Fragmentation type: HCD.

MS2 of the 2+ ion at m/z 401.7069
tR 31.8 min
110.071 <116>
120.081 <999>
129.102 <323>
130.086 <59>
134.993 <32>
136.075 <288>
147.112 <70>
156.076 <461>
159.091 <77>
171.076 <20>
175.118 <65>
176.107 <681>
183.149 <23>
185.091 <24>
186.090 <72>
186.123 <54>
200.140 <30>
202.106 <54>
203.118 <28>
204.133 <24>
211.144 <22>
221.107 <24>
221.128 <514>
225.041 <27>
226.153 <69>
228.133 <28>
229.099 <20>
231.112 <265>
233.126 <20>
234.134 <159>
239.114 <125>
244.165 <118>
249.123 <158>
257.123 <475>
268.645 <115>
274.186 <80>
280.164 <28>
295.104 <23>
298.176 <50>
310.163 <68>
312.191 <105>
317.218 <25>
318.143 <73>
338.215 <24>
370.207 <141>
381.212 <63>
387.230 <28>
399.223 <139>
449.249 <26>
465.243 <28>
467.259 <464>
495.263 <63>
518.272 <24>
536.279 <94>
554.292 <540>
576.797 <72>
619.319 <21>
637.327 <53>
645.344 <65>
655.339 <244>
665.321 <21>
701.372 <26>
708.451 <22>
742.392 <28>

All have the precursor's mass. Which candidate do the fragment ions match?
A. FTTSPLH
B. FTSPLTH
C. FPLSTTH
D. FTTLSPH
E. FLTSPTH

Answer: B (FTSPLTH).

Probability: 99%
Peak annotations: 120.081 is immonium F, 554.292 is y5, 221.128 is a2, 257.123 is y2, 467.259 is y4, 156.076 is y1, 231.112 is b2-H2O, 655.339 is y6, 234.134 is y4++, 249.123 is b2, 370.207 is y3, 399.223 is int TSPL, 239.114 is y2-H2O, 110.071 is immonium H, 268.645 is y5-H2O++, 312.191 is int PLT, 536.279 is y5-H2O, 318.143 is b3-H2O, 637.327 is y6-H2O, 298.176 is int SPL, 280.164 is int SPL-H2O, 449.249 is y4-H2O, 185.091 is int SP, 183.149 is int PL-CO, 211.144 is int PL